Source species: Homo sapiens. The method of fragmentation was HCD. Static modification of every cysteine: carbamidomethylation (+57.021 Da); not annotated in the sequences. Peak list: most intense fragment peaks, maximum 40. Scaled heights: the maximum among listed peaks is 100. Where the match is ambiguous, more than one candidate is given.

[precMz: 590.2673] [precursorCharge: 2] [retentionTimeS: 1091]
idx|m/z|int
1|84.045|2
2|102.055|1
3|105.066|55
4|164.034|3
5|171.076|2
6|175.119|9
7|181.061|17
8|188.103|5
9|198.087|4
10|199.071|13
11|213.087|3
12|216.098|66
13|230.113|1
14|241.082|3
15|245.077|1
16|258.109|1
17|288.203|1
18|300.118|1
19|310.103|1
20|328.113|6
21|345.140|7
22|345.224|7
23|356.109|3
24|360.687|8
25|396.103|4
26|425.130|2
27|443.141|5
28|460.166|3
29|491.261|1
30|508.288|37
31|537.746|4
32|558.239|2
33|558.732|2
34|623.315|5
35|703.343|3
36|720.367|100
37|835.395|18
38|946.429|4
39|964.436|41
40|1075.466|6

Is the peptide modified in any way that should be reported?
No modification to report.

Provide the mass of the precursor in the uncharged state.
1178.520 Da, calculated as (m/z − 1.00728) × 2.

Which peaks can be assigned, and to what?
84.045 -> imm E-H2O | 102.055 -> imm E | 175.119 -> y1 | 188.103 -> a2 | 198.087 -> b2-H2O | 199.071 -> b2-NH3 | 213.087 -> internal DP | 216.098 -> b2 | 230.113 -> internal QE-CO | 245.077 -> internal ED | 258.109 -> internal QE | 288.203 -> y2 | 328.113 -> b3-NH3 | 345.140 -> b3 | 345.224 -> y3 | 360.687 -> y6++ | 443.141 -> b4-NH3 | 460.166 -> b4 | 491.261 -> y4-NH3 | 508.288 -> y4 | 537.746 -> y9-H2O++ | 623.315 -> y5 | 703.343 -> y6-NH3 | 720.367 -> y6 | 835.395 -> y7 | 946.429 -> y8-H2O | 964.436 -> y8 | 1075.466 -> y9-NH3

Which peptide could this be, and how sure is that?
{"SQEDPDYGIR": 0.99}

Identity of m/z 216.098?
Ion: b2. m/z: 216.098. Corresponds to the first 2 residues (SQ), charge 1+.

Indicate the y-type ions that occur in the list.
y1, y2, y3, y4, y5, y6, y7 and y8.

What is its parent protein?
Catalase (CAT, P04040), residues 254 to 263.

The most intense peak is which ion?
m/z 720.367 is identified as y6, representing the last 6 residues (PDYGIR), charge 1+.